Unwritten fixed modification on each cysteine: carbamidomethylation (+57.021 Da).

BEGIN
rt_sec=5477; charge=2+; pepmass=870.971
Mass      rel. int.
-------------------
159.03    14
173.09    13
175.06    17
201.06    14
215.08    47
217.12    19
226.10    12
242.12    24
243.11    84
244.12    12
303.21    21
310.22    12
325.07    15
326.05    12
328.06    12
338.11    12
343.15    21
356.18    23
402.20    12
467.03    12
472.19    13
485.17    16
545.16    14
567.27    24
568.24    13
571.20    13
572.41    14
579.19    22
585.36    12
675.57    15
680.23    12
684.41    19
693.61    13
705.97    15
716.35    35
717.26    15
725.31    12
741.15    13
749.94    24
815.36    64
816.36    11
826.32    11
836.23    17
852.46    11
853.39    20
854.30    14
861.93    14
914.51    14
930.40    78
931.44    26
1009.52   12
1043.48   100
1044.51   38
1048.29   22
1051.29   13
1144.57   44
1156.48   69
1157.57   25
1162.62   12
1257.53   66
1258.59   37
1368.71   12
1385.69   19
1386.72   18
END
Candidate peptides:
1. LELQTLIDVHFEQR, 99%
Modified residues: none | Molecular formula: C78H125N21O24 | Theoretical neutral mass: 1739.9206 Da | Explained intensity: 65% | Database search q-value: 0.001 | Specificity: one end was not made by the enzyme
Marked peaks: y1 175.06, a2 215.08, b2 243.11, y2 303.21, b3-18 338.11, b3 356.18, b5-18 567.27, y4 579.19, b5 585.36, y11(2+) 693.61, y5 716.35, y5 isotope 717.26, y12(2+) 749.94, y6 815.36, y6 isotope 816.36, precursor-18(2+) 861.93, y7 930.40, y7 isotope 931.44, y8 1043.48, y8 isotope 1044.51, b10-18 1144.57, y9 1156.48, y9 isotope 1157.57, b10 1162.62, y10 1257.53, y10 isotope 1258.59, y11 1385.69, y11 isotope 1386.72

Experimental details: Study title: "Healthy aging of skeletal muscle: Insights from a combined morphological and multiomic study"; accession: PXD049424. The sample was obtained from Homo sapiens. Experimental condition: material: skeletal muscle biopsy; clinical group: healthy (no neuromuscular disorder); extract: whole tissue protein lysate, tryptic digest. Proteolytic enzyme: trypsin. Measured on Orbitrap Fusion Lumos (HCD). Fragment m/z values are accurate only to about 0.5.